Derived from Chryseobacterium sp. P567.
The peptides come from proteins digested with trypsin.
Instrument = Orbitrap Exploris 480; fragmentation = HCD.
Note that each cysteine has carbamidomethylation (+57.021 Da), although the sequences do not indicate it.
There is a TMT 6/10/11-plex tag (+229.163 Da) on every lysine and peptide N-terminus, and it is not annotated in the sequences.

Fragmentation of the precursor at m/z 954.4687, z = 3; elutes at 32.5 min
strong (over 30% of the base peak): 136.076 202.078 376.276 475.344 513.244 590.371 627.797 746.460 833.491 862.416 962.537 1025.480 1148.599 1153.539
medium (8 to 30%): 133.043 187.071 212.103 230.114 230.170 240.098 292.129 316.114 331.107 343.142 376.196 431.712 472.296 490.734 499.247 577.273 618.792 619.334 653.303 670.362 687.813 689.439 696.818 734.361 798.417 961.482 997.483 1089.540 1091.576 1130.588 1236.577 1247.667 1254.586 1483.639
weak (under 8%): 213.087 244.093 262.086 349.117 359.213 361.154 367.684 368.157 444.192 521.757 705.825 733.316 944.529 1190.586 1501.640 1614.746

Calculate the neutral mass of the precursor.
In daltons, 2860.384, from (m/z − 1.00728) × 3.

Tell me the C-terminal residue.
It is lysine (K).

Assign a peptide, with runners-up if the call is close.
ELM(ox)DQYQTCSLVGEESGVDVK [99%]

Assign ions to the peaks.
376.276 → y1
475.344 → y2
590.371 → y3
689.439 → y4
746.460 → y5
833.491 → y6
962.537 → y7
1091.576 → y8
1148.599 → y9
1247.667 → y10
359.213 → b1
472.296 → b2
619.334 → b3
734.361 → b4
862.416 → b5
1025.480 → b6
1153.539 → b7
1254.586 → b8
1501.640 → b10
1614.746 → b11
944.529 → y7-H2O
1130.588 → y9-H2O
670.362 → b4-CH4SO
798.417 → b5-CH4SO
961.482 → b6-CH4SO
1089.540 → b7-CH4SO
1190.586 → b8-CH4SO
1236.577 → b8-H2O
1483.639 → b10-H2O
997.483 → a6
187.071 → internal GE
212.103 → internal QT-H2O
230.114 → internal QT
244.093 → internal DQ
262.086 → internal TC
292.129 → internal QY
316.114 → internal GEE
331.107 → internal TCS-H2O
343.142 → internal CSL-H2O
349.117 → internal TCS
361.154 → internal CSL
133.043 → imm C(cam)
136.076 → imm Y
230.170 → intact tag